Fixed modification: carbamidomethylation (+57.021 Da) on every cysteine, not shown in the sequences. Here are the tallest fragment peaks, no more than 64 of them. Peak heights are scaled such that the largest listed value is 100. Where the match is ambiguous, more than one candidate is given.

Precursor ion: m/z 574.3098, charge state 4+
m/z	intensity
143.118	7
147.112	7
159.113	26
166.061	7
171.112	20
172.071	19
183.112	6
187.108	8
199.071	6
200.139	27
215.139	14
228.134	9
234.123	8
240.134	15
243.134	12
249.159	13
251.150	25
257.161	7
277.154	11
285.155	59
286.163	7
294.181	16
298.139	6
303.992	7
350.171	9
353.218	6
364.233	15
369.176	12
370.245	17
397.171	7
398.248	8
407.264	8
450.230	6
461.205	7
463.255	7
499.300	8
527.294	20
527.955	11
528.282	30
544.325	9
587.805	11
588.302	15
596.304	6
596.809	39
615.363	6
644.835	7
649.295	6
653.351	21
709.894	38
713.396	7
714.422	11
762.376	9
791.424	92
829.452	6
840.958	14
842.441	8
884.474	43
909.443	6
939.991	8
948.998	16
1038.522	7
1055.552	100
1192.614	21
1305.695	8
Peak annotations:
147.112 y1 +K
294.181 y2 +F
407.264 y3 +L
544.325 y4 +H
615.363 y5 +A
714.422 y6 +V
829.452 y7 +D
277.154 y7+++
1055.552 y9 +PE
528.282 y9++
1192.614 y10 +H
596.809 y10++
1305.695 y11 +I
653.351 y11++
709.894 y12++ +I
791.424 y13++ +Y
527.955 y13+++
840.958 y14++ +V
884.474 y15++ +S
948.998 y16++ +E
171.112 b2 +LG
285.155 b3 +N
527.294 y4-NH3
1038.522 y9-NH3
587.805 y10-H2O++
588.302 y10-NH3++
644.835 y11-NH3++
939.991 y16-H2O++
596.304 b6-H2O
143.118 a2
257.161 a3
159.113 SV-CO internal
172.071 GN internal
187.108 SV internal
200.139 NL-CO internal
215.139 LE-CO internal
228.134 NL internal
243.134 LE internal
251.150 IH internal
350.171 SVY internal
364.233 IIH internal
463.255 SVYI internal
649.295 PEDVAH internal
Hits: {"LGNLESVYIIHPEDVAHLFK": 0.99}
PTMs: none | Chemical formula: C107H164N26O30 | Matched intensity: 83% | Protein: Cholesterol side-chain cleavage enzyme, mitochondrial (CYP11A1, P00189) | Taxon: Bos taurus | Measured neutral mass: 2293.210 Da | Residues whose order the peaks leave open: L1-G2, P12-E13

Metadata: The specimen is from Bos taurus. Sample conditions: material: testes parenchyma. Enzyme used for proteolysis: trypsin. Spectra were recorded on Q Exactive using HCD fragmentation.